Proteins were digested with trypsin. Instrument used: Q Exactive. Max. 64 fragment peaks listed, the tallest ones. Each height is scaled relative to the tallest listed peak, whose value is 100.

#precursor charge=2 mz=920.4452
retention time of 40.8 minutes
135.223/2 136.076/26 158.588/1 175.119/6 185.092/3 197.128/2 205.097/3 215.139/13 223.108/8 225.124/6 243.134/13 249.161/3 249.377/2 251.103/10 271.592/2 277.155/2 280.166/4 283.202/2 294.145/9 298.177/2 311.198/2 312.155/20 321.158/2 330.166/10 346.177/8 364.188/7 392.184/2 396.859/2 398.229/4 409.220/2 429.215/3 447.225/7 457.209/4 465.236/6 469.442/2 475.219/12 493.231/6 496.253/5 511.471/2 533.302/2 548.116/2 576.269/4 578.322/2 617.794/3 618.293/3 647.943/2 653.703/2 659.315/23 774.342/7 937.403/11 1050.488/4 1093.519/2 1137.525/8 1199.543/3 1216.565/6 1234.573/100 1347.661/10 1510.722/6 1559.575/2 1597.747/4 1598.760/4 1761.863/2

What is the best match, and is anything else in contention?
{"ELSYLPSLYDYSAYR": "99%"}

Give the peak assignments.
1234.573 y10 | 136.076 imm. Y | 659.315 y5 | 312.155 b3-H2O | 243.134 b2 | 215.139 a2 | 475.219 b4-H2O | 937.403 y7 | 330.166 b3 | 251.103 int. SY | 1347.661 y11 | 223.108 int. SY-CO | 1137.525 y9 | 346.177 int. LSY-H2O | 774.342 y6 | 364.188 int. LSY | 225.124 b2-H2O | 493.231 b4 | 175.119 y1 | 1510.722 y12 | 465.236 a4 | 1216.565 y10-H2O | 496.253 y4 | 280.166 int. LPS-H2O | 1050.488 y8 | 1598.760 y13 iso1 | 576.269 int. PSLYD | 1597.747 y13 | 618.293 y10 2+ iso1 | 185.092 int. PS | 617.794 y10 2+ | 249.161 int. YL-CO | 298.177 int. LPS | 392.184 int. LYD | 321.158 y2-NH3 | 277.155 int. YL | 409.220 y3

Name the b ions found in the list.
b2, b3 and b4.

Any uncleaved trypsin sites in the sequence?
No site was missed.